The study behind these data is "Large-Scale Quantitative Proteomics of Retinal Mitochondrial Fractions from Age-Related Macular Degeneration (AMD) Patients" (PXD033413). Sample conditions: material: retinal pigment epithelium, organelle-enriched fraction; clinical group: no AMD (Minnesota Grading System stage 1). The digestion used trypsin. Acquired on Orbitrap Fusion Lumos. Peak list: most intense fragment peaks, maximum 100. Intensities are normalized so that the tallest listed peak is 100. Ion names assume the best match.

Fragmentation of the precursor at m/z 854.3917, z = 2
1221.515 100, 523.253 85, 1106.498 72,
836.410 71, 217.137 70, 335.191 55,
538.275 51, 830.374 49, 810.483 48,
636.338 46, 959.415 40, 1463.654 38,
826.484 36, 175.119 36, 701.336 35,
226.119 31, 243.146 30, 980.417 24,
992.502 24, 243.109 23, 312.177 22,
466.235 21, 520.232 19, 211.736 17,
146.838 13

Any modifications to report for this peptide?
No modifications to list.

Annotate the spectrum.
175.119 = y(1) +R | 312.177 = y(2) +H | 538.275 = y(4) +PE | 701.336 = y(5) +Y | 830.374 = y(6) +E | 959.415 = y(7) +E | 1106.498 = y(8) +F | 1221.515 = y(9) +D | 1463.654 = y(11) +NK | 217.137 = a(2) | 243.146 = int. NK

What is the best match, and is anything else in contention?
MINKDFEEYPEHR, probability 0.99

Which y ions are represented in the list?
y1, y2, y4, y5, y6, y7, y8, y9 and y11.

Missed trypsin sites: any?
Yes: after K4 (1 in all).

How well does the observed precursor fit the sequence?
The calculated m/z comes out at 854.3934, for an error of -2.0 ppm.

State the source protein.
Exportin-1 (XPO1, O14980), residues 833 to 845.